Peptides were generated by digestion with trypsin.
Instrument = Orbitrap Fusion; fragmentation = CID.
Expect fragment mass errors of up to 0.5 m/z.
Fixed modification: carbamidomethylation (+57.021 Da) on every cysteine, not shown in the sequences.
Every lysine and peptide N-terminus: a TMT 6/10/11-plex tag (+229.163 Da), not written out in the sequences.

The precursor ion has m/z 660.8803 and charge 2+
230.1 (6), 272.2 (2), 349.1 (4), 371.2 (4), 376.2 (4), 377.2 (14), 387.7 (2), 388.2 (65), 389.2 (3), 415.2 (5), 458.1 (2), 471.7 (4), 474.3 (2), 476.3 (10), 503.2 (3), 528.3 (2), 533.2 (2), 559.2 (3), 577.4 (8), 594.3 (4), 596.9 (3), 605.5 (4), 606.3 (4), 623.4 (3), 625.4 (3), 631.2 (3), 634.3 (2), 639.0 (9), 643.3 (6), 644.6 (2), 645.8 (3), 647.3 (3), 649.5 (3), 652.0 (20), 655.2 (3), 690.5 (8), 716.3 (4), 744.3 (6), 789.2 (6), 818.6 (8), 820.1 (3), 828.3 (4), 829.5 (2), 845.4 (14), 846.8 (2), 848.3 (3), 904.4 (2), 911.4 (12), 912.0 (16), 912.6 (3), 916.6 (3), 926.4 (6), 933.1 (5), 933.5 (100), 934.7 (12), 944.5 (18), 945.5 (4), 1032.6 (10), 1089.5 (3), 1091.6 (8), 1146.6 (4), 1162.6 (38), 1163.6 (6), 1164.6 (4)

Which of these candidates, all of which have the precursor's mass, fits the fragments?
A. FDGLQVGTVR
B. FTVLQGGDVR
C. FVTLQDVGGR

Final answer: C, FVTLQDVGGR. In terms of matched b and y ions, the counts are 5 for A, 10 for B and 15 for C.

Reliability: 99%
Explained peaks: 349.1 = a(1) | 371.2 = y(4)-NH3 | 377.2 = b(1) | 388.2 = y(4) | 389.2 = y(4) isotope | 476.3 = b(2) | 503.2 = y(5) | 577.4 = b(3) | 631.2 = y(6) | 652.0 = precursor-H2O++ | 690.5 = b(4) | 744.3 = y(7) | 818.6 = b(5) | 845.4 = y(8) | 916.6 = b(6)-NH3 | 926.4 = y(9)-H2O | 933.5 = b(6) | 934.7 = b(6) isotope | 944.5 = y(9) | 945.5 = y(9) isotope | 1032.6 = b(7) | 1089.5 = b(8) | 1146.6 = b(9)